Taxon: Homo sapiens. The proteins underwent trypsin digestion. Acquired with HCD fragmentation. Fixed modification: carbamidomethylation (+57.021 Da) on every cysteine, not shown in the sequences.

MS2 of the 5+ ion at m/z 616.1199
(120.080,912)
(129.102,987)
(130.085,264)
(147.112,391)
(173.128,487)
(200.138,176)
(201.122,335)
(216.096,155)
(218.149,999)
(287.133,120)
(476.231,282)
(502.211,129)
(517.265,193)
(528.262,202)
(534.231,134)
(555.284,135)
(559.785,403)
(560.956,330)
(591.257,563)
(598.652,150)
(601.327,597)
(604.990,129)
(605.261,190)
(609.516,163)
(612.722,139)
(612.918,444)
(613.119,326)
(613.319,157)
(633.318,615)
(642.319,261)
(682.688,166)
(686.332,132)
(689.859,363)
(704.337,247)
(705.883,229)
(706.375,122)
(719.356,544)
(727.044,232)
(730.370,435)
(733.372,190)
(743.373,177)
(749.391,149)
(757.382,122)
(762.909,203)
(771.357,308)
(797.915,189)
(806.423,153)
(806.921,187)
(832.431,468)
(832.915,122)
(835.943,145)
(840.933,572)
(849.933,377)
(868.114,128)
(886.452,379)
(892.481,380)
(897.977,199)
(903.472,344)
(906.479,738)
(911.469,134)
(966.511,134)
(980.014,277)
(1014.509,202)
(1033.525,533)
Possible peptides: {"LREENEKLRLENSSLFSQALKDEEAK": "99%"}
Modifications: none | Chemical formula: C131H218N38O47 | Calculated mass: 3075.5837 Da | Mass error: -6.7 ppm | Explained intensity: 64% | Bonds covered: 16 of 25 | Taxon: Homo sapiens | Observed mass: 3075.563 Da | Order taken from the database: L1-N5, K7-E11
Identified fragments:
(120.080,912) (immonium F)
(129.102,987) (y1-H2O)
(130.085,264) (y1-NH3)
(147.112,391) (y1)
(173.128,487) (?)
(200.138,176) (y2-H2O)
(201.122,335) (y2-NH3)
(216.096,155) (internal-SQ)
(218.149,999) (y2)
(287.133,120) (internal-SQA)
(476.231,282) (y4)
(502.211,129) (internal-KDEE)
(517.265,193) (?)
(528.262,202) (?)
(534.231,134) (?)
(555.284,135) (?)
(559.785,403) (y10++)
(560.956,330) (?)
(591.257,563) (y5)
(598.652,150) (?)
(601.327,597) (?)
(604.990,129) (?)
(605.261,190) (?)
(609.516,163) (?)
(612.722,139) (?)
(612.918,444) (?)
(613.119,326) (?)
(613.319,157) (?)
(633.318,615) (y11++)
(642.319,261) (b5)
(682.688,166) (b17+++)
(686.332,132) (?)
(689.859,363) (y12++)
(704.337,247) (?)
(705.883,229) (b11++)
(706.375,122) (?)
(719.356,544) (y6)
(727.044,232) (?)
(730.370,435) (?)
(733.372,190) (y13++)
(743.373,177) (?)
(749.391,149) (?)
(757.382,122) (?)
(762.909,203) (b12++)
(771.357,308) (b6)
(797.915,189) (b13-NH3++)
(806.423,153) (b13++)
(806.921,187) (b13++ iso1)
(832.431,468) (y7)
(832.915,122) (?)
(835.943,145) (?)
(840.933,572) (b14-H2O++)
(849.933,377) (b14++)
(868.114,128) (?)
(886.452,379) (y8-NH3)
(892.481,380) (?)
(897.977,199) (?)
(903.472,344) (y8)
(906.479,738) (b15++)
(911.469,134) (?)
(966.511,134) (?)
(980.014,277) (b16++)
(1014.509,202) (y9-NH3)
(1033.525,533) (?)